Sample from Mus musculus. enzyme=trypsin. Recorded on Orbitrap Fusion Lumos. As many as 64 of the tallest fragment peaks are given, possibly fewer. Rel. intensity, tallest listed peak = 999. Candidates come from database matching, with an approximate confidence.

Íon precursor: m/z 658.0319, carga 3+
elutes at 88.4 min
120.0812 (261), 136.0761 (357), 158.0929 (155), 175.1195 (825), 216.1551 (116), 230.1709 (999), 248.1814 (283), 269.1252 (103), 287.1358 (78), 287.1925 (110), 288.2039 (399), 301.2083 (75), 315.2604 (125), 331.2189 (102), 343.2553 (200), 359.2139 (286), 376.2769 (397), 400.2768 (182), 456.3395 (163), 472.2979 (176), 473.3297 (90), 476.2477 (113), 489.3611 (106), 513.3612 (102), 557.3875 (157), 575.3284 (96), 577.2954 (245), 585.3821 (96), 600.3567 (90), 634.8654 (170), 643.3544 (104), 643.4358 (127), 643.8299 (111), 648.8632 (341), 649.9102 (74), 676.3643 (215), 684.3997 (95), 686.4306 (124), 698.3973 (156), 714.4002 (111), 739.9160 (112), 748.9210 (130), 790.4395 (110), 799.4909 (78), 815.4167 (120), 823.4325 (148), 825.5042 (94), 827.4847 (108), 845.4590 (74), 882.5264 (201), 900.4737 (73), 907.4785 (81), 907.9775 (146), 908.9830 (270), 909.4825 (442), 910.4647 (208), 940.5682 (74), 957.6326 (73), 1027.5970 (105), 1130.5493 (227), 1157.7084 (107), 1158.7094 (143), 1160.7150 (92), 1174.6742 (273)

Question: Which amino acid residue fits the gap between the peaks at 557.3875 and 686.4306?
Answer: Measured gap 129.0431 versus residue mass 129.0426: a match to glutamate (E).

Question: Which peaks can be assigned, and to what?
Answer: 175.1195 -> y1 | 476.2477 -> y4 | 577.2954 -> y5 | 676.3643 -> y6 | 823.4325 -> y7 | 910.4647 -> y8 | 1130.5493 -> y10 | 643.8299 -> y11++ | 815.4167 -> y14++ | 343.2553 -> b1 | 456.3395 -> b2 | 557.3875 -> b3 | 686.4306 -> b4 | 575.3284 -> b8++ | 648.8632 -> b9++ | 698.3973 -> b10++ | 748.9210 -> b11++ | 158.0929 -> y1-NH3 | 287.1358 -> y2-NH3 | 825.5042 -> b5-NH3 | 882.5264 -> b6-NH3 | 739.9160 -> b11-H2O++ | 790.4395 -> b12-H2O++ | 315.2604 -> a1 | 120.0812 -> Imm-F | 136.0761 -> Imm-Y | 230.1709 -> tag ion

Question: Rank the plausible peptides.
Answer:
1. [+229.1629]-ILTERGYSFVTTAER	secure

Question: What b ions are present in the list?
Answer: b1, b2, b3, b4, b8, b9, b10 and b11.

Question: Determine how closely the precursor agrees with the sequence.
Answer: Error in ppm: +5.6 (calculated m/z 658.0282).

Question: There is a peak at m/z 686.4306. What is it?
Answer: You are looking at b4 at m/z 686.4306, which corresponds to the first 4 residues (ILTE), charge 1+.

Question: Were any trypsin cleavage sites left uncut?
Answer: Missed after R5; count 1.